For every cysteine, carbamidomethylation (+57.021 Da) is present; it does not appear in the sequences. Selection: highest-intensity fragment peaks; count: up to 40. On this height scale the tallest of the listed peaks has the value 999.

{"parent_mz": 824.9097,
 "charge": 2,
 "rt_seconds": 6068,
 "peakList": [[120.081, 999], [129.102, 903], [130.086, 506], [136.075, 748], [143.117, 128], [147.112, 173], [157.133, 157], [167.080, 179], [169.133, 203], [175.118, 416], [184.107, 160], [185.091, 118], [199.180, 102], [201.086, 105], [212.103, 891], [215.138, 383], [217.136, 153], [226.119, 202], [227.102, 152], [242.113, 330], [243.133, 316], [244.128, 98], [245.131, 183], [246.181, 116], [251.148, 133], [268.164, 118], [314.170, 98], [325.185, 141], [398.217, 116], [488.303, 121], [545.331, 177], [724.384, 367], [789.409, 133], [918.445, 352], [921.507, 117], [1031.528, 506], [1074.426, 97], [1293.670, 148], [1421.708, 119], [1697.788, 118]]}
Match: LMMNQLEEDLVSAR
Assignment confidence: 0.90
Calculated mass: 1647.7960 Da
Mass error: +5.3 ppm
Explained intensity: 18%
Backbone bonds with an ion: 6 of 13
From protein: Citron Rho-interacting kinase (CIT, A0ABI7ZPR8)
Location: 566-579
Organism: Felis catus
Observed mass: 1647.805 Da
Peak identities: 175.118 is y_1 +R | 545.331 is y_5 | 789.409 is y_7 +ED | 918.445 is y_8 +E | 1031.528 is y_9 +L | 245.131 is b_2 +LM | 217.136 is a_2

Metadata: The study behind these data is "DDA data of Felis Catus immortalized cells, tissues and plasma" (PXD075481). Species: Felis catus. Recorded for this sample: material: brain tissue; health: healthy. Digestion was done with trypsin. The instrument in this experiment was Q Exactive HF; ions were fragmented by HCD.